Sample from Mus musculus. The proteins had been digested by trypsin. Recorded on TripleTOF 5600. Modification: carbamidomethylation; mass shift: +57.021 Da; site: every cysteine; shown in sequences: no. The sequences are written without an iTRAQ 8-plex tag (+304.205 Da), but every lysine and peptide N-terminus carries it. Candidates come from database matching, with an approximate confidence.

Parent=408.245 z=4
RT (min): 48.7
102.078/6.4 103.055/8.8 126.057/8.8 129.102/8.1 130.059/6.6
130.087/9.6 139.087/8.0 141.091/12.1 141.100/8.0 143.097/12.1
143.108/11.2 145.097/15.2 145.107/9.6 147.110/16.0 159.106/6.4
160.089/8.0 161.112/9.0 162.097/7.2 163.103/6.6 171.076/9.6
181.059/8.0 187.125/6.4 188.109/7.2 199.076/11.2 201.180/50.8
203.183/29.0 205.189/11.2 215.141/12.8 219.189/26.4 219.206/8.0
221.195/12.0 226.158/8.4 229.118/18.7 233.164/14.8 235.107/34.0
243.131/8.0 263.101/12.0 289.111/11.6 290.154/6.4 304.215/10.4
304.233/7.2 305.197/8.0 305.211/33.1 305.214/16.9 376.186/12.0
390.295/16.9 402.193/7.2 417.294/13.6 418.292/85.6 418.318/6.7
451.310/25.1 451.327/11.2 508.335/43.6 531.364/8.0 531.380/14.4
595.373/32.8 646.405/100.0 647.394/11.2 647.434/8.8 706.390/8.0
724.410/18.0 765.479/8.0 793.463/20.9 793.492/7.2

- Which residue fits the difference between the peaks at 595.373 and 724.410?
  Peak-to-peak difference 129.037; matches glutamate (E), residue mass 129.043.

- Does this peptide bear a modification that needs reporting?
  The answer is no.

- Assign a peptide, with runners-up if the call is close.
  LIDFLESGK (prob. 0.99)

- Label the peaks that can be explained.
  y1 at 451.31; y1++ at 226.16; y2 at 508.34; y3 at 595.37; y4 at 724.41; b1 at 418.29; b2 at 531.38; b3 at 646.41; b4 at 793.46; y4-H2O at 706.39; a1 at 390.30; a4 at 765.48; int IDF at 376.19; whole tag at 305.21

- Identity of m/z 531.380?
  The ion b2 gives the peak at m/z 531.380; it corresponds to the first 2 residues (LI), charge 1+.

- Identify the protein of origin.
  Probable ATP-dependent RNA helicase DDX17 (Ddx17, Q501J6), residues 226 to 234.